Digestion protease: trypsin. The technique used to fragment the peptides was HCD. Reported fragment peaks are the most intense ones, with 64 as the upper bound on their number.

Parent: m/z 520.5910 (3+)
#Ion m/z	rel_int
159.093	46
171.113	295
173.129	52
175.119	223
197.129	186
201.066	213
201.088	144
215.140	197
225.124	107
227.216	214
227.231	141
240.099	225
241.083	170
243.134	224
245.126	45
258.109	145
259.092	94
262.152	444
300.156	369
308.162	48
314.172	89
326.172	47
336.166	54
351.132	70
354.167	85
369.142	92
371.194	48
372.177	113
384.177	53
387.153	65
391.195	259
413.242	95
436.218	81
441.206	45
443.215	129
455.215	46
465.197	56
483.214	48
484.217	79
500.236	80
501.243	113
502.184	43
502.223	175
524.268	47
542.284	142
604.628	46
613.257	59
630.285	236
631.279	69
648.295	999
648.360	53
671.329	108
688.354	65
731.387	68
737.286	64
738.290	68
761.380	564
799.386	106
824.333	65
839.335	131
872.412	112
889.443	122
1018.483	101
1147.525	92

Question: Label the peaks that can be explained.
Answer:
- 175.119: y1
- 262.152: y2
- 391.195: y3
- 648.295: y5
- 761.380: y6
- 889.443: y7
- 1018.483: y8
- 1147.525: y9
- 171.113: b2
- 300.156: b3
- 413.242: b4
- 542.284: b5
- 671.329: b6
- 799.386: b7
- 245.126: y2-NH3
- 501.243: y4-H2O
- 502.223: y4-NH3
- 630.285: y5-H2O
- 872.412: y7-NH3
- 436.218: y7-H2O^2
- 524.268: b5-H2O
- 201.088: internal-AQ(deam)
- 215.140: internal-Q(deam)L-CO
- 240.099: internal-EQ-H2O
- 241.083: internal-EE-H2O
- 243.134: internal-Q(deam)L
- 258.109: internal-EQ
- 259.092: internal-EE
- 314.172: internal-AQ(deam)L
- 354.167: internal-Q(deam)LE-H2O
- 369.142: internal-EEQ-H2O
- 371.194: internal-EQL
- 372.177: internal-Q(deam)LE
- 387.153: internal-EEQ
- 443.215: internal-AQ(deam)LE
- 500.236: internal-LEEQ

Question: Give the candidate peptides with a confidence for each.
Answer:
- VAQ(deam)LEEQLEQESR (near certain, 99%)

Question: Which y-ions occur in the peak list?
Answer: y1, y2, y3, y5, y6, y7, y8 and y9.

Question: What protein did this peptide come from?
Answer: Myosin-11a isoform X1 (myh11a, A0A8M9QFE6), residues 1830 to 1842.

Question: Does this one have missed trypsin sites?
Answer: Missed sites: 0.